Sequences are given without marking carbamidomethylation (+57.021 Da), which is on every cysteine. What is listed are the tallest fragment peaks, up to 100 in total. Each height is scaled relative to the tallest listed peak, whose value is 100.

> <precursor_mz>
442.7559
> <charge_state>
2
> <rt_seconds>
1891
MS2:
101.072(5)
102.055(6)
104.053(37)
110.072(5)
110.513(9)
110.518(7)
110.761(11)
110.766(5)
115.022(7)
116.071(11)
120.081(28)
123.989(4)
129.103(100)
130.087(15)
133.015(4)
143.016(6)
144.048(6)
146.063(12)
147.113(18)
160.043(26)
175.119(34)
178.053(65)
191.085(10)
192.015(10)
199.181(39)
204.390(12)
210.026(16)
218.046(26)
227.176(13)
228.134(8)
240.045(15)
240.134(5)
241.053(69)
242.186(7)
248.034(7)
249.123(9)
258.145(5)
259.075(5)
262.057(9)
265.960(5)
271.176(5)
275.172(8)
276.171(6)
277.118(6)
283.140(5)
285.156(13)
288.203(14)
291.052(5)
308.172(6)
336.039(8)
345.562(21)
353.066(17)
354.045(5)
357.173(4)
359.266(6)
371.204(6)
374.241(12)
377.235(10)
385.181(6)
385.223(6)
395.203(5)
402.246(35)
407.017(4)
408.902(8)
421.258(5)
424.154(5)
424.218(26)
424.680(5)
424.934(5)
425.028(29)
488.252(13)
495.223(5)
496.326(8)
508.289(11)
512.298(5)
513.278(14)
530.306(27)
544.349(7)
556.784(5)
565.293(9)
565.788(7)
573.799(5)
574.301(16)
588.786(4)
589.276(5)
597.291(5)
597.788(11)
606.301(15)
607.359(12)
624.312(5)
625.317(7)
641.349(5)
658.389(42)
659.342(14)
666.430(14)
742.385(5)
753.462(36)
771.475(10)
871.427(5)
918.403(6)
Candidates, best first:
* MSGLHLVK	0.90
Mods: none
Calculated monoisotopic mass: 883.4950 Da
Error: +2.6 ppm
Explained intensity: 20%
Bonds covered: 5 of 7
Precursor neutral mass: 883.497 Da
Order not shown by the fragments: G3-L4, L6-V7
Explained peaks: 147.113 [y1], 359.266 [y3], 496.326 [y4], 666.430 [y6], 753.462 [y7], 377.235 [y7++], 129.103 [y1-H2O], 130.087 [y1-NH3], 191.085 [a2], 104.053 [M immonium], 110.072 [H immonium]

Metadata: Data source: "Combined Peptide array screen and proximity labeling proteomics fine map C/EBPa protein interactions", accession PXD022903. organism=Homo sapiens. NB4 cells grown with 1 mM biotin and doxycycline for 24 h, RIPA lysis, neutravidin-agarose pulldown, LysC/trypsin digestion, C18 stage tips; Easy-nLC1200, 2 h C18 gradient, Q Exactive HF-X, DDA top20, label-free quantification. Experimental condition: strain: NB4; material: cells; extract: neutravidin pulldown of biotinylated proteins; method: BioID, label-free DDA, Q Exactive HF-X. Protein digestion was performed with trypsin. Fragmentation technique: HCD.